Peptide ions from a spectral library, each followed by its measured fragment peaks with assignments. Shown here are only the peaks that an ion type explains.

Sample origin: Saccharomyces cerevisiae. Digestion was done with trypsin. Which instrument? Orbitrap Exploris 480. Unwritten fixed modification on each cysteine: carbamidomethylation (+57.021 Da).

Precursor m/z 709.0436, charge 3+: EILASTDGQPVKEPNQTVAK
```text
215.139   100 a2
1210.673   42 y11
338.208   38 b3-H2O
243.134   33 b2
757.421   31 y7
849.935   24 y16^2
885.451   24 y17^2
197.129   24 int(PV)
1014.554   18 y9
218.150   17 y2
605.845   15 y11^2
129.103   15 y1-H2O
698.379   15 y13^2
356.218   11 b3
454.264   10 int(PVKE)
806.417   8 y15^2
876.939   7 y17-NH3^2
409.250   7 b4-H2O
185.128   7 int(LA)
147.113   6 y1
157.134   6 int(LA-CO)
```
Certainty: confident

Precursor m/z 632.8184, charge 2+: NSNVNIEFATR
```text
850.439   100 y7
202.083   64 b2
623.313   58 y5
736.399   36 y6
949.513   35 y8
494.275   32 y4
1063.557   28 y9
316.125   20 b3
833.412   15 y7-NH3
175.119   15 y1
186.124   15 int(NV-CO)
299.099   13 b3-NH3
214.119   11 int(NV)
347.205   10 y3
415.195   9 b4
174.087   8 a2
184.073   8 b2-H2O
298.113   7 b3-H2O
```
Certainty: confident

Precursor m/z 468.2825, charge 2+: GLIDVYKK
```text
143.118   100 a2
652.366   61 y5
129.102   57 y1-H2O
765.450   52 y6
292.165   30 int(YK)
537.342   22 y4
438.273   21 y3
275.208   19 y2
171.114   19 b2
136.076   18 Imm-Y
147.113   18 y1
383.231   13 y6^2
328.187   12 int(IDV)
130.087   11 y1-NH3
215.103   8 int(DV)
229.118   7 int(ID)
```
Certainty: fairly confident
Competing matches: GLLDVYKK [doubtful]